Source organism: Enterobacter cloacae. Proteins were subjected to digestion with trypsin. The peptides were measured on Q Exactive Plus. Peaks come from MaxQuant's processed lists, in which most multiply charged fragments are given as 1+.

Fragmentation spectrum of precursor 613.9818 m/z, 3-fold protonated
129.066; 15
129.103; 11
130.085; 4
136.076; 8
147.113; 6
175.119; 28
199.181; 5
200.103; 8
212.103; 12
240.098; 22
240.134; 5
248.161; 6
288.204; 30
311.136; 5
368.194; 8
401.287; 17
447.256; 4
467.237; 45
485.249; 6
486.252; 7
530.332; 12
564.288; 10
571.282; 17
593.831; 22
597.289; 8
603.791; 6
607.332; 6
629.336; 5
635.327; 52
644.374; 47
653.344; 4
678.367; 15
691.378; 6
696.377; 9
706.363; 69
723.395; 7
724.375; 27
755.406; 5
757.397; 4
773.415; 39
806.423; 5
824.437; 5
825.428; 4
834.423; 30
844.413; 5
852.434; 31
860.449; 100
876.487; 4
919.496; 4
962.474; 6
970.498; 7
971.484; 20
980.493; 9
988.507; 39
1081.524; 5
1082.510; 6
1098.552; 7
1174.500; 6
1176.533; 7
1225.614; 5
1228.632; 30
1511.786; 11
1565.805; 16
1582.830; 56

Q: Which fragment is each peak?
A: {"y(1)": 175.12, "y(2)": 288.20, "y(3)": 401.29, "y(4)": 530.33, "y(5)": 644.37, "y(6)": 773.42, "y(7)": 860.45, "y(8)": 988.51, "y(13)": 1511.79, "y(14)": 1582.83, "b(4)": 485.25, "b(6)": 653.34, "b(7)": 724.38, "b(8)": 852.43, "b(9)": 980.49, "y(6)-H2O": 755.41, "y(8)-H2O": 970.50, "y(8)-NH3": 971.48, "y(9)-H2O": 1098.55, "y(14)-NH3": 1565.81, "b(2)-H2O": 240.10, "b(3)-H2O": 311.14, "b(4)-H2O": 467.24, "b(5)-H2O": 564.29, "b(6)-H2O": 635.33, "b(7)-H2O": 706.36, "b(8)-H2O": 834.42, "b(9)-H2O": 962.47, "a(7)": 696.38, "a(8)": 824.44, "internal QA": 200.10, "internal PAA": 240.13, "internal PAAQ": 368.19, "a(8) 13C": 825.43}

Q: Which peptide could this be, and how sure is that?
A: EQARPAAQQSENELLR
Conf.: secure, 99%
Other candidates: none found

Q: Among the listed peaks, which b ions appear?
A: b4, b6, b7, b8 and b9.

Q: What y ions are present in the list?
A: y1, y2, y3, y4, y5, y6, y7, y8, y13 and y14.

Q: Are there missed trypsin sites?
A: No missed cleavages.